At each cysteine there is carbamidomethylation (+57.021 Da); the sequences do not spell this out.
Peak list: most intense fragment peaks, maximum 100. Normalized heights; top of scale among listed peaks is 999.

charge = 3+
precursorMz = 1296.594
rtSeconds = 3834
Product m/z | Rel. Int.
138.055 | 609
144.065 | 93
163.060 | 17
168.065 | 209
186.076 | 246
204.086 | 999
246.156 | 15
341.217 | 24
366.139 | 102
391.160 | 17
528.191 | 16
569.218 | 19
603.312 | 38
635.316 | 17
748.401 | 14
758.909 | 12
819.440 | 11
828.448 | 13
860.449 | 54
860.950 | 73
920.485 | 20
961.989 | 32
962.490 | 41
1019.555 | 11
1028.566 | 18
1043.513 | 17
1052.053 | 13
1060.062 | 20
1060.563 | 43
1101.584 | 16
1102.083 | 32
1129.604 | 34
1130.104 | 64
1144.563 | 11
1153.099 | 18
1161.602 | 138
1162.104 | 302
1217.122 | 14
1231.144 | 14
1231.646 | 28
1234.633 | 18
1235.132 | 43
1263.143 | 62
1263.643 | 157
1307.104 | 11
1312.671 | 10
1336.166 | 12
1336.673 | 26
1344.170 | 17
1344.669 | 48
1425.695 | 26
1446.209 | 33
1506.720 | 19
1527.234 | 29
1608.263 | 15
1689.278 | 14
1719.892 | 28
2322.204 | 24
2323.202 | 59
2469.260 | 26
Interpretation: VLQFDPGTKN(+1768.64)VTALLM(+15.99)EAR
Probability: 90%
Modifications: an N-glycan of composition HexNAc4Hex5Fuc1 on N10 and oxidation on M16
Protein's organism: Mus musculus
Neutral mass: 3886.760 Da
Order not fixed by the main ion series: V1-Q3, F4-D5, P6-N10, L15-E17, A18-R19
Labelled peaks: 246.156: y2; 635.316: y5; 748.401: y6; 819.440: y7; 920.485: y8; 1019.555: y9; 758.909: y14^2; 341.217: b3; 603.312: b5; 138.055: HexNAc fragment oxonium; 144.065: HexNAc fragment oxonium; 168.065: HexNAc-2H2O oxonium; 186.076: HexNAc-H2O oxonium; 204.086: HexNAc oxonium; 366.139: HexHexNAc oxonium; 528.191: Hex2HexNAc oxonium; 1060.062: Y0^2; 1161.602: Y1^2; 1234.633: Y1+Fuc^2; 1263.143: Y2^2; 1336.166: Y2+Fuc^2; 1344.170: Y3^2; 2322.204: Y1; 391.160: int QFD; 1060.563: Y0^2 iso1; 1162.104: Y1^2 iso1; 1235.132: Y1+Fuc^2 iso1; 1263.643: Y2^2 iso1; 1336.673: Y2+Fuc^2 iso1; 1344.669: Y3^2 iso1; 2323.202: Y1 iso1

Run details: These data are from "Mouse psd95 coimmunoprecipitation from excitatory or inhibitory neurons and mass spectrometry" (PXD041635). Species of origin: Mus musculus. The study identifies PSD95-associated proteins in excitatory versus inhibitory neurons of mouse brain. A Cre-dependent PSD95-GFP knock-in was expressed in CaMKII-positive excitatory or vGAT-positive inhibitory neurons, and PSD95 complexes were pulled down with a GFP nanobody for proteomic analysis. Conditions of this sample: genotype: PSD95-GFP knock-in, Cre in vGAT inhibitory neurons; neuron type: inhibitory; extract: GFP nanobody pull-down of PSD95 complexes. Protease for the digest: trypsin. Instrument: LTQ; fragmentation: HCD.